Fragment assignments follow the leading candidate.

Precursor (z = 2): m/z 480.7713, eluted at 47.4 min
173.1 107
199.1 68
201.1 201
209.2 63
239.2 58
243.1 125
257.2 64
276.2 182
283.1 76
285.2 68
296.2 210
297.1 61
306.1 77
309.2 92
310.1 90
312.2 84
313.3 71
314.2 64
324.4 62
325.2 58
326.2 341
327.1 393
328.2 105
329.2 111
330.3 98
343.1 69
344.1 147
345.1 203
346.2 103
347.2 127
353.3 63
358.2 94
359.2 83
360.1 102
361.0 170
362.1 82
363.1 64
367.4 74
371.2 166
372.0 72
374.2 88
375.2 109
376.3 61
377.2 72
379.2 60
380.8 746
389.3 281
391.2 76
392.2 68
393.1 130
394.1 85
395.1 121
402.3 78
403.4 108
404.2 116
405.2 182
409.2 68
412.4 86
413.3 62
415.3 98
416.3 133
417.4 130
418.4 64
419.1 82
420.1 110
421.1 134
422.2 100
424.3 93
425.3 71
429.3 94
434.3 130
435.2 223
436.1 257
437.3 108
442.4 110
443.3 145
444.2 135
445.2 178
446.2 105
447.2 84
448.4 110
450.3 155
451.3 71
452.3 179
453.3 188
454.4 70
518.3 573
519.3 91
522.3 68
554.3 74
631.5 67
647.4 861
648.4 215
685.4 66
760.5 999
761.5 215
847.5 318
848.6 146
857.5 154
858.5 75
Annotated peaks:
| m/z | ion |
|---|---|
| 173.1 | a2 |
| 201.1 | b2 |
| 276.2 | y2 |
| 296.2 | b3-H2O |
| 314.2 | b3 |
| 380.8 | y6^2 |
| 389.3 | y3 |
| 424.3 | y7^2 |
| 443.3 | b4 |
| 518.3 | y4 |
| 519.3 | y4+i |
| 554.3 | b5-H2O |
| 647.4 | y5 |
| 648.4 | y5+i |
| 685.4 | b6 |
| 760.5 | y6 |
| 761.5 | y6+i |
| 847.5 | y7 |
| 848.6 | y7+i |
Rank 1: LSLEELTR [99%]
Molecular formula: C41H73N11O15; Monoisotopic mass: 959.5288 Da; Precursor mass error: -0.7 ppm; Matched intensity: 39%; Backbone bonds with an ion: 6 of 7; Organism: Trypanosoma cruzi

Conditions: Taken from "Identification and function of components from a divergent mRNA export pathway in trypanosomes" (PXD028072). Sample organism: Trypanosoma cruzi Dm28c. Experimental condition: strain: Dm28c; genotype: wild type. Digestion protease: trypsin. Instrument of acquisition: LTQ Orbitrap XL ETD. MS2 resolution: low (0.5 m/z tolerance).